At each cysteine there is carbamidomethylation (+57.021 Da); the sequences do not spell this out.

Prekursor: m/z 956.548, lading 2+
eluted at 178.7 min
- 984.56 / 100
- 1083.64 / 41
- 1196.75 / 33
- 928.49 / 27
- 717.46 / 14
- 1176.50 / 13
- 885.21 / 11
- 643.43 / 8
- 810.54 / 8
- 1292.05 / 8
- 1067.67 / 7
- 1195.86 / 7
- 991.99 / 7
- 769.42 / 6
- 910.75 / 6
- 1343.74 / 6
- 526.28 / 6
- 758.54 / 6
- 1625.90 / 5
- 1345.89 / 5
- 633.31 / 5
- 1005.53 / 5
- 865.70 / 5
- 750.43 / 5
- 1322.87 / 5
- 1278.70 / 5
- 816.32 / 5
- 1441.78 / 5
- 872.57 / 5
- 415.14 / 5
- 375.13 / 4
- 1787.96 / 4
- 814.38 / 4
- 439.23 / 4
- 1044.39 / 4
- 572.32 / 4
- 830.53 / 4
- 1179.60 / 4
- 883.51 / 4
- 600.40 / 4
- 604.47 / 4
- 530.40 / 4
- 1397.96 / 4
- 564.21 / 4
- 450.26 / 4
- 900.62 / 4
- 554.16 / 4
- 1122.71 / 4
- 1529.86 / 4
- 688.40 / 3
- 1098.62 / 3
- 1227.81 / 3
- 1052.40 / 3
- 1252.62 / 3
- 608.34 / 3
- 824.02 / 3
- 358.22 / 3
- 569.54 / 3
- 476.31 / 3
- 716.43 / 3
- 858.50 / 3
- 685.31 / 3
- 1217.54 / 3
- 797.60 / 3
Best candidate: APTLWFLVPGIGAQGGSLK - 99%
Modified residues: none
Chemical formula: C91H142N22O23
Calculated mass: 1911.0618 Da
Share of listed intensity explained: 55%
Cleavages seen: 9 of 18
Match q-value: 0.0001
Order not fixed by the main ion series: A1-P2, T3-L4, P9-G10, A13-K19
Peak assignments: 572.32 (y6-NH3) | 643.43 (y7-NH3) | 688.40 (a6) | 716.43 (b6) | 717.46 (y8) | 830.53 (y9) | 872.57 (y17²⁺) | 900.62 (a8) | 928.49 (b8) | 984.56 (y11) | 1083.64 (y12) | 1195.86 (b11) | 1196.75 (y13) | 1252.62 (b12) | 1343.74 (y14) | 1529.86 (y15) | 1625.90 (y16-NH3)

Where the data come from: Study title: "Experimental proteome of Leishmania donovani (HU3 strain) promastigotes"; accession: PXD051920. organism=Leishmania donovani. Sample details: strain: HU3; material: promastigote cells; time: mid-logarithmic growth phase; medium: RPMI with 10% fetal bovine serum and hemin. Proteins were digested with trypsin. Acquisition instrument: LTQ Orbitrap Velos. Fragment tolerance: 0.5 m/z.